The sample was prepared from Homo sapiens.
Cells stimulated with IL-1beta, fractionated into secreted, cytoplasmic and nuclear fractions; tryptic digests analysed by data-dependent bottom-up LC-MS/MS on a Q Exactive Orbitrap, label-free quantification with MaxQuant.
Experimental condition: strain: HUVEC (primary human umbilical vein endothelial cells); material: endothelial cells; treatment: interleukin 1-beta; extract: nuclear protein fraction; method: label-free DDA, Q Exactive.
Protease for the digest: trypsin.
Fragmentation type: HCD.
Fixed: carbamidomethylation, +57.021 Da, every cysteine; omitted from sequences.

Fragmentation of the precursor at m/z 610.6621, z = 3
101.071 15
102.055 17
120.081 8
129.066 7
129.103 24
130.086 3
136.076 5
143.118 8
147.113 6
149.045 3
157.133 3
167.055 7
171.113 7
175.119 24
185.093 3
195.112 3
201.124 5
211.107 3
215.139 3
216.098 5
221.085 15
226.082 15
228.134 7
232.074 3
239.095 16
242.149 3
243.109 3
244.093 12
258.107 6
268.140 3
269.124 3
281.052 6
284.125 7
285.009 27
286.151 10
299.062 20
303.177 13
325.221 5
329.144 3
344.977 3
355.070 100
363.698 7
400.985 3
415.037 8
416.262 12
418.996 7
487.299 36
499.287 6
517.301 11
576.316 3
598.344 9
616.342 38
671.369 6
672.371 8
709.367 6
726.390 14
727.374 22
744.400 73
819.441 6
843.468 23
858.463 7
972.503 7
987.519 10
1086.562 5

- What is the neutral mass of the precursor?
  Evaluating 3 × (m/z − 1.00728) gives 1828.964 Da.

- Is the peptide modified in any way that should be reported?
  No reportable modification.

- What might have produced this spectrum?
  KTLSSVQNEVQEALQR
Certainty: 0.99

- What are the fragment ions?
  imm Q: 101.071
imm E: 102.055
y1: 175.119
internal LS: 201.124
internal TL: 215.139
internal NE-CO: 216.098
internal NE-H2O: 226.082
internal VQ: 228.134
internal LQ: 242.149
internal QN: 243.109
internal NE: 244.093
internal QE: 258.107
y2-NH3: 286.151
y2: 303.177
b3-H2O: 325.221
internal QEA: 329.144
y6-H2O^2+: 363.698
y3: 416.262
y4: 487.299
b5-H2O: 499.287
b5: 517.301
y5: 616.342
y6-H2O: 726.390
y6-NH3: 727.374
y6: 744.400
y7: 843.468
b8: 858.463
y8: 972.503
b9: 987.519